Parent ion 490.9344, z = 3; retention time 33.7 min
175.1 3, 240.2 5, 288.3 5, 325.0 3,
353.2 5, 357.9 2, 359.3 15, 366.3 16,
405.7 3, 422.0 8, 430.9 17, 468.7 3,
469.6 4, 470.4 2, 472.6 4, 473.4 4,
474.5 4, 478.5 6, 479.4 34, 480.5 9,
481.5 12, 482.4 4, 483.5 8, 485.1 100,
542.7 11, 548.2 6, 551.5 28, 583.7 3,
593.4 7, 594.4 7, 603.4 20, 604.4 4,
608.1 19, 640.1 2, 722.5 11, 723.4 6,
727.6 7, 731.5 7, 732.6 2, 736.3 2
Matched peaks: y1 at 175.1, y2 at 288.3, y3 at 359.3, y5 at 603.4, y6 at 731.5, y6(2+) at 366.3, y7(2+) at 430.9, y9(2+) at 551.5, y10(2+) at 608.1, y7-18(2+) at 422.0, b2-17 at 240.2, b5-18 at 593.4, b6-18 at 722.5, b8-18(2+) at 483.5, prec-18(3+) at 485.1, y5 M+1 at 604.4, b6-18 M+1 at 723.4, y6 M+1 at 732.6
Leading candidate: QQIQIEKDEAIR - 99%
Modified residues: none
Formula: C62H107N19O22
Backbone bonds with an ion: 8 of 11
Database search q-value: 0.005
Source protein: ATP synthase subunit b (atpF, Q8A9U9)
Species: Bacteroides thetaiotaomicron
Order not fixed by the main ion series: Q4-I5, D8-E9

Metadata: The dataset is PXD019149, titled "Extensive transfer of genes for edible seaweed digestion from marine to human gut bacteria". This one is from Bacteroides thetaiotaomicron. Sample details: strain: 3731. Proteins were proteolysed with trypsin. Fragmentation by CID; spectra measured on LTQ Orbitrap Classic. Low-resolution MS/MS; allow 0.5 m/z on fragment masses.